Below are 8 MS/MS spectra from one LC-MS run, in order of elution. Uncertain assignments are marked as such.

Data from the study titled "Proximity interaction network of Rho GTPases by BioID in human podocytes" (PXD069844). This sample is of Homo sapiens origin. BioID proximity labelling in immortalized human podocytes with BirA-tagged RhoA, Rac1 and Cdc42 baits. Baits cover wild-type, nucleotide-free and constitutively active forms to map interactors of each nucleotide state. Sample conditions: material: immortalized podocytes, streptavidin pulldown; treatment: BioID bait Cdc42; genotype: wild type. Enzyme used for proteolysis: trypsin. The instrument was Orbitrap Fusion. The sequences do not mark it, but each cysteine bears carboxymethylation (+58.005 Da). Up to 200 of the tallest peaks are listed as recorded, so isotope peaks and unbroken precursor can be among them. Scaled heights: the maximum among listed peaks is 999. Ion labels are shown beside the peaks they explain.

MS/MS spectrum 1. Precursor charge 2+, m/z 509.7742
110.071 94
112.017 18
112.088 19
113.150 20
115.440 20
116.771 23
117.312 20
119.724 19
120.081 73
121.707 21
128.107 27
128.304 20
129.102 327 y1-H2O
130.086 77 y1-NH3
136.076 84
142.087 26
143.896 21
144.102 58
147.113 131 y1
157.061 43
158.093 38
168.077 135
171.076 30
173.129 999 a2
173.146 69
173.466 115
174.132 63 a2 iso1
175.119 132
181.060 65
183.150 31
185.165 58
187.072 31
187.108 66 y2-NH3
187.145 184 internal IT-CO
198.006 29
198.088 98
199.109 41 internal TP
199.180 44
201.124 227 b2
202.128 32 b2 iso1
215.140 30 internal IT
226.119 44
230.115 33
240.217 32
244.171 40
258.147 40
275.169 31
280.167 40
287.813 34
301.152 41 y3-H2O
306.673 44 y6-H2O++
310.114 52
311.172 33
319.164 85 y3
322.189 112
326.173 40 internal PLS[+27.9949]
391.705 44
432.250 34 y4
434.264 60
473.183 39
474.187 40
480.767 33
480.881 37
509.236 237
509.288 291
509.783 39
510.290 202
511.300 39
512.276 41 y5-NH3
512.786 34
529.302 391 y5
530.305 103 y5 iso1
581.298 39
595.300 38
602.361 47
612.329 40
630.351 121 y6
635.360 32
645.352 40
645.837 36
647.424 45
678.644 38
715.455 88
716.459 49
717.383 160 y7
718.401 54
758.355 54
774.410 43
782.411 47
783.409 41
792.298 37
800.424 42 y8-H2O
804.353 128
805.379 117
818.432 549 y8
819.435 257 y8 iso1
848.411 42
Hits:
* SITSTPLS[+27.9949]GK | very likely, 90%
Calculated mass: 1017.5342 Da | Bonds covered: 7 of 9 | Source protein: Ankycorbin (RAI14, Q9P0K7)

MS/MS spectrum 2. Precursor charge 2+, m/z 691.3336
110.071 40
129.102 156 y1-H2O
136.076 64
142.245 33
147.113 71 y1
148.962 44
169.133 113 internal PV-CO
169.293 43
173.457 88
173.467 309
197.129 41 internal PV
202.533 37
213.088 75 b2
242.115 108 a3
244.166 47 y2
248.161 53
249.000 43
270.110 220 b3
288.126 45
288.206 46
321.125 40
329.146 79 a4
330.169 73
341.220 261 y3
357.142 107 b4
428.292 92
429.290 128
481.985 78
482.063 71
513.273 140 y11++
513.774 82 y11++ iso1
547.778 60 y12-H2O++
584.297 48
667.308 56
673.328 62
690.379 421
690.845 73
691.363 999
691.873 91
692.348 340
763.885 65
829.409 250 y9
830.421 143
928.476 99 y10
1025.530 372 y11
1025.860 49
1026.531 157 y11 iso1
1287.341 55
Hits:
* [+27.9949]-SPGSPVGEGTGSPPK | very likely, 85%
Calculated mass: 1380.6521 Da | Bonds covered: 8 of 14 | Source protein: Alpha-adducin (ADD1, P35611)

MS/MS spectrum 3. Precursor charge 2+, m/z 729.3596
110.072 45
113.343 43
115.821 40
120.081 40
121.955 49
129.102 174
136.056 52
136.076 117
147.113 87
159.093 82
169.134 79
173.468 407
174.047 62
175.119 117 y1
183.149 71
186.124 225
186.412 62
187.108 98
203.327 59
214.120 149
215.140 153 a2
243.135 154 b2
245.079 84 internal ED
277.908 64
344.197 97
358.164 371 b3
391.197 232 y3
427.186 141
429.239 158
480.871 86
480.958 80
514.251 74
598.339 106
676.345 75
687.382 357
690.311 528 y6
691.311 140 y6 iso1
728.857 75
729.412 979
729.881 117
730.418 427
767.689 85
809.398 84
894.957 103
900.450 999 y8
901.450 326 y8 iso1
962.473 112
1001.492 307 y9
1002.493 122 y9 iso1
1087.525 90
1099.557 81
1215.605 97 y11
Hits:
* IEDVTPIPSDS[+27.9949]TR | likely, 65%
* IEDVTPIPSDST[+27.9949]R | long shot, 25%
Positional isomers that this scan does not fully resolve.
Source protein: Small ribosomal subunit protein uS11 (RPS14, P62263)

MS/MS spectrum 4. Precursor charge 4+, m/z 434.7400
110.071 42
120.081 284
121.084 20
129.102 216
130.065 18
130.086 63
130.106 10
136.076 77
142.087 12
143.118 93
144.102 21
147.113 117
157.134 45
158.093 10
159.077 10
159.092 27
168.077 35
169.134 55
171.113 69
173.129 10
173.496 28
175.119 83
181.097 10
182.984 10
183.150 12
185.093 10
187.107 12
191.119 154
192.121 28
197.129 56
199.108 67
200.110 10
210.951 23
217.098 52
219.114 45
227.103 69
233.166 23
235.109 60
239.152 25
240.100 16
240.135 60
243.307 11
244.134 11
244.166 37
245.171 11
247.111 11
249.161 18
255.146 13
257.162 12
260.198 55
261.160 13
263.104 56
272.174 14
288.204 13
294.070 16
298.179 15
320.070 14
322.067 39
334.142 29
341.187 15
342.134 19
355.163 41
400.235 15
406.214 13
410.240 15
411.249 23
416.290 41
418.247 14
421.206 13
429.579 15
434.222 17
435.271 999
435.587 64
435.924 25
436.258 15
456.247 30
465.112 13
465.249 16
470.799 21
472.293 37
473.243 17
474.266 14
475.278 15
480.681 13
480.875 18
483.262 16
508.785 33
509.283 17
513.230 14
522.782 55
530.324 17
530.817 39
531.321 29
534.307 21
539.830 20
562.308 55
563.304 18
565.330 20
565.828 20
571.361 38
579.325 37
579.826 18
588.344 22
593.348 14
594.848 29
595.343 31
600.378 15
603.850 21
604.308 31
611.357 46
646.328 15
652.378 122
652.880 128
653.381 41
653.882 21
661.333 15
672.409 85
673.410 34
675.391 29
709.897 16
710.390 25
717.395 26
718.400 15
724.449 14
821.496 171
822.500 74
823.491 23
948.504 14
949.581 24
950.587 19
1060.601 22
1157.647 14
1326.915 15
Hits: unknown

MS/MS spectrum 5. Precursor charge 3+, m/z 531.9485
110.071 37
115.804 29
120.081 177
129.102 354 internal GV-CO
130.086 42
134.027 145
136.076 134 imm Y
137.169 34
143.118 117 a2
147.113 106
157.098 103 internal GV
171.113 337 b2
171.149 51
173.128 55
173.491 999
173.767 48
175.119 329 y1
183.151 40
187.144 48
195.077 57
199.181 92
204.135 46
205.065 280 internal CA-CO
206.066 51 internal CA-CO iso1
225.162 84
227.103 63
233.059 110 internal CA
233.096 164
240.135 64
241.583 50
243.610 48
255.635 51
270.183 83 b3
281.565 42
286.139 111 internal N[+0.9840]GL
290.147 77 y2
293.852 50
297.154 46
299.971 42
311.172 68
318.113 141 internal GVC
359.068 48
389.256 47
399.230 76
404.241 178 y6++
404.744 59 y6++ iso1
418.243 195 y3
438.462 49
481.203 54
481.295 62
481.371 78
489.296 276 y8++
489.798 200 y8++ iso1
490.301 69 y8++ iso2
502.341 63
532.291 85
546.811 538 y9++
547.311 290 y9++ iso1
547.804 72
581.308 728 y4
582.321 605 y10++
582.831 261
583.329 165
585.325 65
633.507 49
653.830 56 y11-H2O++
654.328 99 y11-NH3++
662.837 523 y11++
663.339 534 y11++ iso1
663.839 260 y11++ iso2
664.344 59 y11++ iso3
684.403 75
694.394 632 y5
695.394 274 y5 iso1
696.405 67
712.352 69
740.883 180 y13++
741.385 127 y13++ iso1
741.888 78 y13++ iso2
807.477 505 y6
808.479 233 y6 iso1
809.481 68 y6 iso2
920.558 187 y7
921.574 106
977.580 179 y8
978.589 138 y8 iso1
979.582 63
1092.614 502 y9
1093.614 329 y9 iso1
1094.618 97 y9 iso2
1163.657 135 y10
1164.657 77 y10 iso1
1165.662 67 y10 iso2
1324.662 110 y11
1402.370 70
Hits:
* LGVCAN[+0.9840]GLLIYKDR | near certain, 99%
Calculated mass: 1592.8232 Da | Bonds covered: 13 of 13 | Source protein: Band 4.1-like protein 2 (EPB41L2, O43491)

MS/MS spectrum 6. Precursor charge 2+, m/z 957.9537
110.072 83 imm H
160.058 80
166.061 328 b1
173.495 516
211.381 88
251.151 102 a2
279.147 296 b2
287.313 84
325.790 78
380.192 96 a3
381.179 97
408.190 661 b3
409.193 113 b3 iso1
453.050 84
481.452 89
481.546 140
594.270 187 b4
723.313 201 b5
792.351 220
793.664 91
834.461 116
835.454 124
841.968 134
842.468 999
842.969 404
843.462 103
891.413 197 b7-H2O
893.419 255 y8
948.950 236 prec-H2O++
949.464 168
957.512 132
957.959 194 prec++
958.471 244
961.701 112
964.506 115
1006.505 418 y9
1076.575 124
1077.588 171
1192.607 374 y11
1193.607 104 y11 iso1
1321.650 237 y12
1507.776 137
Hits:
* [+27.9949]-HIEWESVLTNTAGCLR | toss-up, 40%

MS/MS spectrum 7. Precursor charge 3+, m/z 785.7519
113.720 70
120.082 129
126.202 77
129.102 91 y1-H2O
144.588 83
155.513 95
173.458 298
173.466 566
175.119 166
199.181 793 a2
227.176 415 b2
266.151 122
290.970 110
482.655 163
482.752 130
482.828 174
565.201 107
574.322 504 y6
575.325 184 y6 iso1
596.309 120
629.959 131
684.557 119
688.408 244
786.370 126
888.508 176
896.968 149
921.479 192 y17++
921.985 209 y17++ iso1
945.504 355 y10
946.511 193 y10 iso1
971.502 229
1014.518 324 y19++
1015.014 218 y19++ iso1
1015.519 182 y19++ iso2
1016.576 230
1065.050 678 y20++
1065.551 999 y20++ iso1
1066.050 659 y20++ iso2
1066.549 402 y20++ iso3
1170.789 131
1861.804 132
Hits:
* ILTSVDQYLELIGNSLPGTTAK and a sodium ion in place of a proton (+21.982 Da), position not fixed by the fragments | toss-up, 40%

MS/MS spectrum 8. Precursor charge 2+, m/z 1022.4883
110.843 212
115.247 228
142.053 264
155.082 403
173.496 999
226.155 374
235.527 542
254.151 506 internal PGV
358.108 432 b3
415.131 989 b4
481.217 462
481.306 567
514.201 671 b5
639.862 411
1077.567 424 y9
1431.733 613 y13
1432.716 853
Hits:
* [+27.9949]-CAPGVVGPAEADIDFDIIR | toss-up, 40%